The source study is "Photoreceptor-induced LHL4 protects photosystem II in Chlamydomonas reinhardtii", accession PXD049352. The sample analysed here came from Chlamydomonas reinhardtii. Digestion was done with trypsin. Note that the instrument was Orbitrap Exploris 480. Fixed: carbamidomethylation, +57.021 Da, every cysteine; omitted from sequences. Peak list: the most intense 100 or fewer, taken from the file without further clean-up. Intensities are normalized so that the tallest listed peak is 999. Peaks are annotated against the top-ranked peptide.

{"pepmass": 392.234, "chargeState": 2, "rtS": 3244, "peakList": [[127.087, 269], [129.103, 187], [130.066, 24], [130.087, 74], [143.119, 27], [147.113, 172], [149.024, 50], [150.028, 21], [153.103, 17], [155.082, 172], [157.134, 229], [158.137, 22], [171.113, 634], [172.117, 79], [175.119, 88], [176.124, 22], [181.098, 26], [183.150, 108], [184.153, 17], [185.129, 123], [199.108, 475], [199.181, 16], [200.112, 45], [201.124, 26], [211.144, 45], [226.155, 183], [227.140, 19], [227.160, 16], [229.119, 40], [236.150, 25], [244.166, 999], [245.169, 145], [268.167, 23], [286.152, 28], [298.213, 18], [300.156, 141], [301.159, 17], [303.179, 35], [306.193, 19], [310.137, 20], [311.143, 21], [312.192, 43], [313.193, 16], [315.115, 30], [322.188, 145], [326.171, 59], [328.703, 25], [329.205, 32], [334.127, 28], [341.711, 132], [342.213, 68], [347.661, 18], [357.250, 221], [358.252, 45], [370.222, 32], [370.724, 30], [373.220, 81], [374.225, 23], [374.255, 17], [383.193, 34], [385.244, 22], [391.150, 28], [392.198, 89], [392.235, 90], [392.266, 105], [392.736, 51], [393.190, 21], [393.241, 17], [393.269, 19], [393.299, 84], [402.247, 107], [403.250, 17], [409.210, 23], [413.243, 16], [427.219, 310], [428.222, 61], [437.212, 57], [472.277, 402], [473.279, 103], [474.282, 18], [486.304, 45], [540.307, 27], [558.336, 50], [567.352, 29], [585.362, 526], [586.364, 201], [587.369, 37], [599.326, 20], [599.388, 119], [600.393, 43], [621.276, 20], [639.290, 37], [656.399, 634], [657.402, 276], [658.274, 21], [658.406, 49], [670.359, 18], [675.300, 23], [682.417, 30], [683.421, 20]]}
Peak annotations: 147.113: y1; 244.166: y2; 357.250: y3; 472.277: y4; 585.362: y5; 656.399: y6; 328.703: y6^2; 199.108: b2; 312.192: b3; 427.219: b4; 540.307: b5; 129.103: y1-H2O; 130.087: y1-NH3; 226.155: y2-H2O; 227.140: y2-NH3; 567.352: y5-H2O; 181.098: b2-H2O; 409.210: b4-H2O; 171.113: a2; 392.235: precursor^2; 157.134: int. AL-CO; 183.150: int. LP-CO; 185.129: int. AL; 201.124: int. LD-CO; 211.144: int. LP; 229.119: int. LD; 300.156: int. ALD; 326.171: int. DLP; 413.243: int. ALDL; 158.137: int. AL-CO+i; 172.117: a2+i; 184.153: int. LP-CO+i; 200.112: b2+i; 227.160: y2-H2O+i; 245.169: y2+i; 301.159: int. ALD+i; 313.193: b3+i; 358.252: y3+i; 392.736: precursor^2+i; 393.241: precursor^2+2i; 428.222: b4+i; 473.279: y4+i; 474.282: y4+2i; 586.364: y5+i; 587.369: y5+2i; 657.402: y6+i; 658.406: y6+2i
ID: [+26.0157]-TALDLPK - leaning, 80%